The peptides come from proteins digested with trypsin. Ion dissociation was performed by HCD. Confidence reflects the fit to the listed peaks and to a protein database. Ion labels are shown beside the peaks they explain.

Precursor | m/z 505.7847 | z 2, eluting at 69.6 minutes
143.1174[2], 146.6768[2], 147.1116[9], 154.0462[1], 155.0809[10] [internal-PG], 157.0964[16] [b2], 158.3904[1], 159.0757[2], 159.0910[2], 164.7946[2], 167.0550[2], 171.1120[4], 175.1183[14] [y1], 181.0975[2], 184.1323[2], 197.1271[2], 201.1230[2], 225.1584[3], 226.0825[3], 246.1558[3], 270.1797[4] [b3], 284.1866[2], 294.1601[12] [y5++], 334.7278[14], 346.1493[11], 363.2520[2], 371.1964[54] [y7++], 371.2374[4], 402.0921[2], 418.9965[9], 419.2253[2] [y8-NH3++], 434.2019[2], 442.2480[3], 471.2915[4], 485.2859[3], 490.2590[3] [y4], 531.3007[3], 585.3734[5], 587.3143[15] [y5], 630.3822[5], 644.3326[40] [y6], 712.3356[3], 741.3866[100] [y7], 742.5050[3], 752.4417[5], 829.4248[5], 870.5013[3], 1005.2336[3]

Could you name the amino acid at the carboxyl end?
Residue: arginine (R).

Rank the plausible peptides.
GVLPGPSVER
Certainty: 0.99

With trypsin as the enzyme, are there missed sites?
No missed sites.

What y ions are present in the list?
y1, y4, y5, y6 and y7.

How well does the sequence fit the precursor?
Computed m/z 505.7851, giving -0.8 ppm error.